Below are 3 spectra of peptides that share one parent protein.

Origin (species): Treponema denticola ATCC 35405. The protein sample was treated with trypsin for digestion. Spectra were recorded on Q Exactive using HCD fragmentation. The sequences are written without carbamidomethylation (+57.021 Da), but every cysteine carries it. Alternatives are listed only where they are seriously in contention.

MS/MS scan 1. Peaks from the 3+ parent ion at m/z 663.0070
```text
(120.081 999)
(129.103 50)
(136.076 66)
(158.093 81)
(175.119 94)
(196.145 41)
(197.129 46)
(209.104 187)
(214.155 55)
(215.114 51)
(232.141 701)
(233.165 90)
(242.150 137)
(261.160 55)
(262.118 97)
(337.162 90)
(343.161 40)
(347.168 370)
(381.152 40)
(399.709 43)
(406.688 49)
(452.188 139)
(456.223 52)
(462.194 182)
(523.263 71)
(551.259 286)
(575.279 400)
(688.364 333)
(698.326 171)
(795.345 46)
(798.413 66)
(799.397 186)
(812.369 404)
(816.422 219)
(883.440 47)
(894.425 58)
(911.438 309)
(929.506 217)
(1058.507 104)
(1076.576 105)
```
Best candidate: AHQDVFNVFLQILDDGR
Confidence in the match: 0.99
Peak identities: 120.081 [immonium F], 232.141 [y2], 812.369 [b7], 575.279 [y5], 347.168 [y3], 688.364 [y6], 911.438 [b8], 551.259 [b5], 816.422 [y7], 929.506 [y8], 209.104 [b2], 799.397 [y7-NH3], 462.194 [y4], 698.326 [b6], 452.188 [b4], 242.150 [internal LQ], 1076.576 [y9], 1058.507 [b9], 262.118 [internal FN], 175.119 [y1], 337.162 [b3], 233.165 [internal FL-CO], 158.093 [y1-NH3], 523.263 [a5], 798.413 [y7-H2O], 214.155 [internal LQ-CO], 261.160 [internal FL], 456.223 [b8²⁺], 215.114 [y2-NH3], 406.688 [b7²⁺], 883.440 [a8], 795.345 [b7-NH3], 399.709 [y7-H2O²⁺], 343.161 [internal QDV], 381.152 [internal HQD]

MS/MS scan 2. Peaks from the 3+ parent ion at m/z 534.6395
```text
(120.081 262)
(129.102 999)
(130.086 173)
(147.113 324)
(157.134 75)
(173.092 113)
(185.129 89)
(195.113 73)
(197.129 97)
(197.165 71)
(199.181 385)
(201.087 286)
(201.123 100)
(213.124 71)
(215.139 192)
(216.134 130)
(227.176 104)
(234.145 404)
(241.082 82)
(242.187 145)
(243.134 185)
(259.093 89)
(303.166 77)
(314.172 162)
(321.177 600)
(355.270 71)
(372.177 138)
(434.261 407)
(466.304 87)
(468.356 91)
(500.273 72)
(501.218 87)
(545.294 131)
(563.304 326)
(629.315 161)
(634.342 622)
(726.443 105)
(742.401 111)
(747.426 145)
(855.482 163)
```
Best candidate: LLKLEEELAELSSK
Confidence in the match: 0.99
Peak identities: 129.102 [y1-H2O], 634.342 [y6], 321.177 [y3], 434.261 [y4], 234.145 [y2], 199.181 [a2], 563.304 [y5], 147.113 [y1], 201.087 [internal AE], 215.139 [internal LE-CO], 243.134 [internal LE], 130.086 [y1-NH3], 855.482 [b7], 314.172 [internal ELA], 747.426 [y7], 242.187 [internal LK], 372.177 [internal LEE], 545.294 [y5-H2O], 216.134 [y2-H2O], 173.092 [internal AE-CO], 726.443 [b6], 227.176 [b2], 201.123 [internal LS], 468.356 [b4], 185.129 [internal LA], 259.093 [internal EE], 501.218 [internal LEEE], 241.082 [internal EE-H2O], 303.166 [y3-H2O], 157.134 [internal LA-CO], 500.273 [internal KLEE], 355.270 [b3]

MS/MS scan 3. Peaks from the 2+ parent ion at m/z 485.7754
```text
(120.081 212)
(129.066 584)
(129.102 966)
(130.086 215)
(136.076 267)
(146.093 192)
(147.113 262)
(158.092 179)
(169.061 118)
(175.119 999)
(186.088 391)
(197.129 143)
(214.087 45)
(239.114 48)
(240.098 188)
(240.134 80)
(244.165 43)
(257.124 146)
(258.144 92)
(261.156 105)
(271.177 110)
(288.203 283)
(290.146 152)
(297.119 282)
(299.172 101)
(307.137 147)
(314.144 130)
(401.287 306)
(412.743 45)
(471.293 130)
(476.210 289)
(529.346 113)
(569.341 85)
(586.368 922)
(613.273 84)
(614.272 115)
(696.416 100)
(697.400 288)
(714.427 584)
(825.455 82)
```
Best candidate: AGQQGQLLR
Confidence in the match: 0.99
Peak identities: 175.119 [y1], 586.368 [y5], 129.066 [b2], 714.427 [y6], 186.088 [internal GQ], 401.287 [y3], 697.400 [y6-NH3], 288.203 [y2], 240.098 [b3-NH3], 158.092 [y1-NH3], 257.124 [b3], 314.144 [internal GQQ], 529.346 [y4], 271.177 [y2-NH3], 299.172 [internal GQL], 569.341 [y5-NH3], 825.455 [y7-NH3], 239.114 [b3-H2O]

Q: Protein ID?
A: Chaperone protein ClpB (clpB, Q73K92).

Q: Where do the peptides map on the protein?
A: LLKLEEELAELSSK (441-454), AGQQGQLLR (524-532), AHQDVFNVFLQILDDGR (686-702).

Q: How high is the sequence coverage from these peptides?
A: The peptides include 40 of the 859 residues of the protein (5%).